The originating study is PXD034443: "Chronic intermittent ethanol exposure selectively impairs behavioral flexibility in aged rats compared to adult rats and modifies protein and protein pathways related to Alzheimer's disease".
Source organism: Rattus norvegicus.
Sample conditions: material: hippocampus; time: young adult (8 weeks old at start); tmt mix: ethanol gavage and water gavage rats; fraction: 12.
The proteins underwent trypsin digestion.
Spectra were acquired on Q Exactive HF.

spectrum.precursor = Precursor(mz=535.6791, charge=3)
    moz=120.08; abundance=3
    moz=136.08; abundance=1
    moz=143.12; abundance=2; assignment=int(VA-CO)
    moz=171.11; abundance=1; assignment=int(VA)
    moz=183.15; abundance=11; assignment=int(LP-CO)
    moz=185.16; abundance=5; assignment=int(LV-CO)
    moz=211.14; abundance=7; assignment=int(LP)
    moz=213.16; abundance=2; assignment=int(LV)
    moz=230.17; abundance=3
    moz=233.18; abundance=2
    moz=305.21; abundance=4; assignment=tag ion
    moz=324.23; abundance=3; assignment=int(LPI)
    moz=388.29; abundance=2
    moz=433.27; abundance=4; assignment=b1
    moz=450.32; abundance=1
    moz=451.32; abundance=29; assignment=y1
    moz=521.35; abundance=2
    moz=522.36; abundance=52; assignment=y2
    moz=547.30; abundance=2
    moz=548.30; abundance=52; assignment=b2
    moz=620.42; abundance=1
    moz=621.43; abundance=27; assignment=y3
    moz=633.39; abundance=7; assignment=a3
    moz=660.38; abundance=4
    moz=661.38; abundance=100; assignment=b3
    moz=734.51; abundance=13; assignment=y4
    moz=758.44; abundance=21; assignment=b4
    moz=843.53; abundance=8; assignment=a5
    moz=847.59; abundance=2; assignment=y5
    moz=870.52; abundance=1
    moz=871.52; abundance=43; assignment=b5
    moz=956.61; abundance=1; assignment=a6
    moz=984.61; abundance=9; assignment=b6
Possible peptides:
1. (+304.21)-QDLPILVAK(+304.21), probability 0.99
Modifications: a TMTpro tag on the N-terminus and a TMTpro tag on K9
Molecular formula: C62[13C]14H131N13[15N]4O19
Calculated monoisotopic mass: 1604.0158 Da
Intensity explained: 95%
Source protein: Neurocan core protein (Ncan, P55067)
Species: Rattus norvegicus
Precursor neutral mass: 1604.015 Da
Order taken from the database: none